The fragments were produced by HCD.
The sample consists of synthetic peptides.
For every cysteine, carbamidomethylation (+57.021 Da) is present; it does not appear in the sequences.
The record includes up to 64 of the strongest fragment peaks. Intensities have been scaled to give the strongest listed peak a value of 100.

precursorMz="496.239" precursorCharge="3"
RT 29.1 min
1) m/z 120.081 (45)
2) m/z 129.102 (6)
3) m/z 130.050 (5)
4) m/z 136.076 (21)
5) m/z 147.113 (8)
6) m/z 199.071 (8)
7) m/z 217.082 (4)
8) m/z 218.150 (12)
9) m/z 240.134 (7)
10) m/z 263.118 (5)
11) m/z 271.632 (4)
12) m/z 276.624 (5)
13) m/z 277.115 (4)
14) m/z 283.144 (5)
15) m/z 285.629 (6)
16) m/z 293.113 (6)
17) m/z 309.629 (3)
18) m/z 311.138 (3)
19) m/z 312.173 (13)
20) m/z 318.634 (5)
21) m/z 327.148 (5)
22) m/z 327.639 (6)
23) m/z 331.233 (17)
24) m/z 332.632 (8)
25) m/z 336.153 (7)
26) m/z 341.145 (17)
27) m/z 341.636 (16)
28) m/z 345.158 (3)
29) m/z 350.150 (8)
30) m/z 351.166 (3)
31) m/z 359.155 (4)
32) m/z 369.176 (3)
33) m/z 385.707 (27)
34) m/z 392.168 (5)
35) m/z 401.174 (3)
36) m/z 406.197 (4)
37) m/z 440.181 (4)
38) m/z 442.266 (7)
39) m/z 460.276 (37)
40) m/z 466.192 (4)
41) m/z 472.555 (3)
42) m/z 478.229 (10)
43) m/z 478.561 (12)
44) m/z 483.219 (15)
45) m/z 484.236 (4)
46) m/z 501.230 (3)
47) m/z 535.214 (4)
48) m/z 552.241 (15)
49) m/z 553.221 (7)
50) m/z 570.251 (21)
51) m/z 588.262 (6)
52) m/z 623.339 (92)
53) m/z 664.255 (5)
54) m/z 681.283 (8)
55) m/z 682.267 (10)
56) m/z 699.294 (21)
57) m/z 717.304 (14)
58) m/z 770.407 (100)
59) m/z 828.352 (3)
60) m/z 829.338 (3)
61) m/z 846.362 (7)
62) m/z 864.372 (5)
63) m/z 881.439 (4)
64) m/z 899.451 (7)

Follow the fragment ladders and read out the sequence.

The precursor's neutral mass is 1485.695 Da, given m/z 496.239 and charge 3+.

From a start of water plus a proton (19.018), the y ions read from the C-terminal end:
y1 147.113: +128.095 = K
y2 218.150: +71.037 = A
y3 331.233: +113.083 = L/I
y4 460.276: +129.043 = E
y5 623.339: +163.063 = Y
y6 770.407: +147.068 = F
y7 899.451: +129.044 = E
Spacing between the final y ion and MH+: 587.25 = a gap of unknown composition

The b ions, taken from the N-terminus, build up from a proton (1.007):
b? 501.230: +500.223 = a gap of unknown composition
b? 588.262: +87.032 = S
b? 717.304: +129.042 = E
b? 864.372: +147.068 = F

What the steps support is (500.223 Da)SEFYELAK; they leave the rest open. L stands for leucine or isoleucine, which have the same mass.

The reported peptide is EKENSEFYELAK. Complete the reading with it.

500.223 Da is EKEN, whose residues add up to 500.223.
Total: 1485.699 Da calculated, 1485.695 Da from the precursor.

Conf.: almost certain
Peak assignments: 120.081 = imm F, 129.102 = y1-18, 136.076 = imm Y, 147.113 = y1, 199.071 = int(SE-18), 217.082 = int(SE), 218.150 = y2, 240.134 = b2-18, 283.144 = int(FY-28), 285.629 = b5-18(2+), 293.113 = int(YE), 311.138 = int(FY), 312.173 = y5(2+), 331.233 = y3, 350.150 = b6-18(2+), 359.155 = b6(2+), 369.176 = b3-18, 385.707 = y6(2+), 406.197 = int(YEL), 440.181 = int(EFY), 442.266 = y4-18, 460.276 = y4, 483.219 = b4-18, 501.230 = b4, 570.251 = b5-18, 588.262 = b5, 623.339 = y5, 699.294 = b6-18, 717.304 = b6, 770.407 = y6, 846.362 = b7-18, 864.372 = b7, 881.439 = y7-18, 899.451 = y7